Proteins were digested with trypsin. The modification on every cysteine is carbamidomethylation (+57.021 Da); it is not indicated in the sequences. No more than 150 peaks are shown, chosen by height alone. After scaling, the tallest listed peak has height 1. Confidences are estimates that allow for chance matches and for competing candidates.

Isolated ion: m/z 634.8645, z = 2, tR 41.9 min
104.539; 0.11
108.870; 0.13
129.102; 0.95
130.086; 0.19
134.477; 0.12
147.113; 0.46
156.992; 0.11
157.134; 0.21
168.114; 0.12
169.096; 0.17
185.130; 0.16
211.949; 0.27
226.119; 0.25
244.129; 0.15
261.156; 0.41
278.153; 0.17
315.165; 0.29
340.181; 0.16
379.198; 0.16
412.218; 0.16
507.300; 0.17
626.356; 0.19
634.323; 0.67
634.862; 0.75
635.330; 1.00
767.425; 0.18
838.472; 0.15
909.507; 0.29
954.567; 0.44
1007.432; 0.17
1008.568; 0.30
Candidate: KGEPELLAAVNK
How sure: 0.99
Alternatives: none found
Formula: C56H97N15O18 | Monoisotopic mass: 1267.7136 Da | Precursor error: +0.7 ppm | Bond coverage: 7 of 11 | Order not shown by the fragments: K1-E3, E5-L7
Annotation: y1-H2O = 129.102 | p 2+ = 634.862 | y1 = 147.113 | y9 = 954.567 | y2 = 261.156 | b10 = 1008.568 | b9 = 909.507 | b3 = 315.165 | LA-CO internal = 157.134 | p-NH3 2+ = 626.356 | y1-NH3 = 130.086 | b7 = 767.425 | b2-NH3 = 169.096 | b4 = 412.218 | LA internal = 185.130 | b8 = 838.472 | y2-NH3 = 244.129 | b2-H2O = 168.114